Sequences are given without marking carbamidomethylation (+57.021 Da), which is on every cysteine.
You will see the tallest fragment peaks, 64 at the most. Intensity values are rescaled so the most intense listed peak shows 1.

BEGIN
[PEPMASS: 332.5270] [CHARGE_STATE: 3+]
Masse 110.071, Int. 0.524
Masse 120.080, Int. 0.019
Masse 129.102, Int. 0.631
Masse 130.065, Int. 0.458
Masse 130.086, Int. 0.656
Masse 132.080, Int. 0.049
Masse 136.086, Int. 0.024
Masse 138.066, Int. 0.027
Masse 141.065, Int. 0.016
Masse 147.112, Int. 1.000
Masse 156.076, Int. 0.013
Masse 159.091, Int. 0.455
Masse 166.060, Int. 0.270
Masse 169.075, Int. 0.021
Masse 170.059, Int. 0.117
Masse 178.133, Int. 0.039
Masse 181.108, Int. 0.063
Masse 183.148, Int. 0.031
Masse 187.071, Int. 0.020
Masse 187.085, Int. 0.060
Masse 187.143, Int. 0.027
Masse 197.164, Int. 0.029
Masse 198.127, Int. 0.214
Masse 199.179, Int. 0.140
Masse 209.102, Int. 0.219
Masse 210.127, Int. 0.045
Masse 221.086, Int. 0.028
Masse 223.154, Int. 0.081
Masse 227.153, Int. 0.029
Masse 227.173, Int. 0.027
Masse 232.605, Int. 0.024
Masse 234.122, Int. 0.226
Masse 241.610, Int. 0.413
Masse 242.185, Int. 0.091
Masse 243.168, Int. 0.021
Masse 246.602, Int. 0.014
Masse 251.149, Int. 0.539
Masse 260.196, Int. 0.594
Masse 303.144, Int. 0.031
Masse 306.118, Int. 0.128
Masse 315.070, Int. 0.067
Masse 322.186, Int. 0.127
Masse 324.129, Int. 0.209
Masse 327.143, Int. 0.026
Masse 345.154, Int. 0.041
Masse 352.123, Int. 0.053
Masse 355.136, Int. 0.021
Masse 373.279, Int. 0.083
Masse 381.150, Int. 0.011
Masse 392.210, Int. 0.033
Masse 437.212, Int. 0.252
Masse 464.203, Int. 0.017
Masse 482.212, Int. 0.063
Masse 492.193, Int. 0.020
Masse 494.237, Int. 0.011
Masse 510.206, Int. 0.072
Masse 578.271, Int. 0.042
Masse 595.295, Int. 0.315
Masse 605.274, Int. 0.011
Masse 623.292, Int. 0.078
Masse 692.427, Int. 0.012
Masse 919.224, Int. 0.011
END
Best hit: IHADWIIK 0.99
Mods: none | Mass error: -0.8 ppm | Intensity explained: 70% | Cleavages seen: 6 of 7 | Stretches of unproven order: I1-H2
Annotated peaks: 110.071 -> imm(H), 129.102 -> y1-H2O, 130.086 -> y1-NH3, 147.112 -> y1, 159.091 -> imm(W), 181.108 -> int(HA-CO), 187.071 -> int(AD), 187.143 -> y3++, 199.179 -> int(II-CO), 209.102 -> int(HA), 223.154 -> a2, 227.173 -> int(II), 242.185 -> y2-H2O, 243.168 -> y2-NH3, 251.149 -> b2, 260.196 -> y2, 303.144 -> b5-H2O++, 322.186 -> b3, 324.129 -> int(HAD), 373.279 -> y3, 437.212 -> b4, 510.206 -> int(HADW), 595.295 -> a5, 605.274 -> b5-H2O, 623.292 -> b5

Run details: Protein digestion was performed with trypsin. Acquisition instrument: Q Exactive. Multiply charged fragments may be listed at their singly charged m/z, since the data were charge-deconvoluted.